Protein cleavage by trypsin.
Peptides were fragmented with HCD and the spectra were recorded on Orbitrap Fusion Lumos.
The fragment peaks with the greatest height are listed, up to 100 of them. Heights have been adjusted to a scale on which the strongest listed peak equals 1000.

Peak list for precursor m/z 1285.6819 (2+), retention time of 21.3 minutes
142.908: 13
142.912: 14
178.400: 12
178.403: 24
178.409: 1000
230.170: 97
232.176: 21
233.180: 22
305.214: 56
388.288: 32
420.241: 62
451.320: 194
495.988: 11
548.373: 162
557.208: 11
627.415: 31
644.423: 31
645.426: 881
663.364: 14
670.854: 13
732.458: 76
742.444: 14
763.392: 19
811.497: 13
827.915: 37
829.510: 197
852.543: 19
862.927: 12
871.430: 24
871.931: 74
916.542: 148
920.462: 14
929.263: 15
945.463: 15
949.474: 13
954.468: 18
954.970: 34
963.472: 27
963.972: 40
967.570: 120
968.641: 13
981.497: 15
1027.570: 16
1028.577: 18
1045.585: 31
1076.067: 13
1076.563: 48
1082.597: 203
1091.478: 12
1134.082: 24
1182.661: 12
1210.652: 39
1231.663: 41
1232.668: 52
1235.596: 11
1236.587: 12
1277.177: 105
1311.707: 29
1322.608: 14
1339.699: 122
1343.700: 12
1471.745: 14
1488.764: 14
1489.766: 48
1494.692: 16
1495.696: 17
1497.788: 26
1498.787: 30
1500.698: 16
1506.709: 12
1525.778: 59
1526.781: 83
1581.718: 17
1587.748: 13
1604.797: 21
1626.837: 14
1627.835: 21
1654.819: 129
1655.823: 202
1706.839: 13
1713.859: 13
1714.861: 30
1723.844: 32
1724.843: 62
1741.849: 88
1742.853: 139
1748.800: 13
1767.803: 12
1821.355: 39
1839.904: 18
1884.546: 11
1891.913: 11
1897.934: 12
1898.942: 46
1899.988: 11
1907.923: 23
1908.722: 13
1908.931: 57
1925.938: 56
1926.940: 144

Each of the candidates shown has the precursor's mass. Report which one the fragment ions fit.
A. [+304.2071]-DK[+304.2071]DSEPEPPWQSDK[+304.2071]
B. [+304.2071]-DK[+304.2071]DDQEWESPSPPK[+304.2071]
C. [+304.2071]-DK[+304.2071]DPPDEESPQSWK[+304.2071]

Best fit: B

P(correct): 0.99
Ion assignments: 451.320 -> y1 | 548.373 -> y2 | 645.426 -> y3 | 732.458 -> y4 | 829.510 -> y5 | 916.542 -> y6 | 1045.585 -> y7 | 1231.663 -> y8 | 1488.764 -> y10 | 1076.067 -> y13^2 | 420.241 -> b1 | 852.543 -> b2 | 967.570 -> b3 | 1082.597 -> b4 | 1210.652 -> b5 | 1339.699 -> b6 | 1525.778 -> b7 | 763.392 -> b7^2 | 1654.819 -> b8 | 827.915 -> b8^2 | 1741.849 -> b9 | 871.430 -> b9^2 | 1925.938 -> b11 | 963.472 -> b11^2 | 627.415 -> y3-H2O | 811.497 -> y5-H2O | 1027.570 -> y7-H2O | 1471.745 -> y10-NH3 | 1723.844 -> b9-H2O | 1907.923 -> b11-H2O | 954.468 -> b11-H2O^2 | 1182.661 -> a5 | 1311.707 -> a6 | 1497.788 -> a7 | 1713.859 -> a9 | 1897.934 -> a11 | 1277.177 -> parent-NH3^2 | 663.364 -> internal-K[+304.2071]DD | 305.214 -> intact tag | 954.970 -> b11-H2O^2 iso1 | 963.972 -> b11^2 iso1 | 1028.577 -> y7-H2O iso1 | 1232.668 -> y8 iso1 | 1498.787 -> a7 iso1 | 1526.781 -> b7 iso1 | 1655.823 -> b8 iso1 | 1724.843 -> b9-H2O iso1 | 1742.853 -> b9 iso1